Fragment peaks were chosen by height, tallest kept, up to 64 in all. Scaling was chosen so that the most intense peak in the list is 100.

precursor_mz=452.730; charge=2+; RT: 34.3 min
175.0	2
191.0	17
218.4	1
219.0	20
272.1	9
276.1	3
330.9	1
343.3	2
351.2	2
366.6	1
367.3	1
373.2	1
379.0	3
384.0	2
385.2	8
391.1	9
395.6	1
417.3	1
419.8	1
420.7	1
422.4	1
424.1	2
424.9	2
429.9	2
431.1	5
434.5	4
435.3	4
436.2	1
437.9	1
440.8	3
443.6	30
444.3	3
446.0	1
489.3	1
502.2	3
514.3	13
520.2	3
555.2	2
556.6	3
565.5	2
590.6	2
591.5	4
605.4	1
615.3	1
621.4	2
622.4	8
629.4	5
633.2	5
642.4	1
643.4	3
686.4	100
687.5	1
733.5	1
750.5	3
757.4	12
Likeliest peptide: FAGDELPR, very high
Matched intensity: 74%; Bonds covered: 7 of 7; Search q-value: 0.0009; Observed mass: 903.445 Da; Residues whose order the peaks leave open: none
Labelled peaks:
686.4  y6+
443.6  parent-H2O++
219.0  b2+
191.0  a2+
514.3  y4+
757.4  y7+
391.1  b4+
272.1  y2+
385.2  y3+
629.4  y5+
633.2  b6+
520.2  b5+
502.2  b5-H2O+
276.1  b3+
175.0  y1+
687.5  y6+ M+1

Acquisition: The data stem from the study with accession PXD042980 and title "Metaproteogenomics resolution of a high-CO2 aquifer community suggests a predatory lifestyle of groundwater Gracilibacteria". Recorded for this sample: organism: groundwater microbial community; material: filtered groundwater biomass; setting: high-CO2 cold-water geyser groundwater; extract: SDS protein extract, in-gel tryptic digest. The proteins underwent trypsin digestion. Precursors were fragmented using CID; instrument: LTQ Orbitrap Elite. Fragment masses are of low resolution, good to about 0.5 m/z.